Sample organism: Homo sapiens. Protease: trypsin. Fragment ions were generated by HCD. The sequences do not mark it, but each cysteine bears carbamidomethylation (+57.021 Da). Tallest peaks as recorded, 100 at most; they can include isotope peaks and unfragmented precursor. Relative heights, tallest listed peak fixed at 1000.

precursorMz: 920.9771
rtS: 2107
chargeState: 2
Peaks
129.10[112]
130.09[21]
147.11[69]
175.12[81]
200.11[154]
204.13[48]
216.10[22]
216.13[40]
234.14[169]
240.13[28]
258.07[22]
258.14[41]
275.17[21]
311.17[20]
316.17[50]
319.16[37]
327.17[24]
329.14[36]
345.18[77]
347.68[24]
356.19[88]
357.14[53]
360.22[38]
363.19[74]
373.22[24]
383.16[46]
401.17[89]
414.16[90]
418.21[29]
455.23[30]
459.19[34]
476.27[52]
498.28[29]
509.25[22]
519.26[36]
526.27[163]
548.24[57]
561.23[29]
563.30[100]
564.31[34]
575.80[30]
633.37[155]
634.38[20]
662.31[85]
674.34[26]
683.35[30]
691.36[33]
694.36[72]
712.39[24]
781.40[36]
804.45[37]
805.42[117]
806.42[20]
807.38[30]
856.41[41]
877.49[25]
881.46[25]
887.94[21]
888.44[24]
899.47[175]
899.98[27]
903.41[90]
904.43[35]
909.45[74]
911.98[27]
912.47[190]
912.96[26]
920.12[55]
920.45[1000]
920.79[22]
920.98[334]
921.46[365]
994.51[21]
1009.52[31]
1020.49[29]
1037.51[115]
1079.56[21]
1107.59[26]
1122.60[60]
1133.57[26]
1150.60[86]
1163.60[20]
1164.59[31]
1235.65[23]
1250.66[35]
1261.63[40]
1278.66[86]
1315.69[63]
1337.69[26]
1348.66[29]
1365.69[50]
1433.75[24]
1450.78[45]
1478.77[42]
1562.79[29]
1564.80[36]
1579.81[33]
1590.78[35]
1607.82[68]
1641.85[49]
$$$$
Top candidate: (+43.01)-RPSAAPASQQLQSLESK (confidence 0.99)
Monoisotopic mass: 1839.9439 Da
Precursor mass error: -2.3 ppm
Matched intensity: 47%
Protein: Adhesion G-protein coupled receptor G1 (ADGRG1, Q9Y653)
Annotated peaks: 147.11 y1 +K, 234.14 y2 +S, 363.19 y3 +E, 476.27 y4 +L, 563.30 y5 +S, 691.36 y6 +Q, 804.45 y7 +L, 1315.69 y12, 1641.85 y16, 200.11 b1 +(+43.01)-R, 455.23 b4 +PSA, 526.27 b5 +A, 694.36 b7 +PA, 781.40 b8 +S, 909.45 b9 +Q, 1037.51 b10 +Q, 519.26 b10^2, 1150.60 b11 +L, 575.80 b11^2, 1278.66 b12 +Q, 1365.69 b13 +S, 683.35 b13^2, 1478.77 b14 +L, 1607.82 b15 +E, 129.10 y1-H2O, 130.09 y1-NH3, 216.13 y2-H2O, 345.18 y3-H2O, 674.34 y6-NH3, 509.25 b5-NH3, 1020.49 b10-NH3, 1133.57 b11-NH3, 1261.63 b12-NH3, 1348.66 b13-NH3, 1590.78 b15-NH3, 498.28 a5, 881.46 a9, 1009.52 a10, 1122.60 a11, 1250.66 a12, 1337.69 a13, 1450.78 a14, 1579.81 a15, 911.98 precursor-H2O^2, 912.47 precursor-NH3^2, 920.98 precursor^2, 216.10 SQ internal, 240.13 AAP internal, 311.17 AAPA internal, 327.17 PSAA internal, 912.96 precursor-NH3^2+i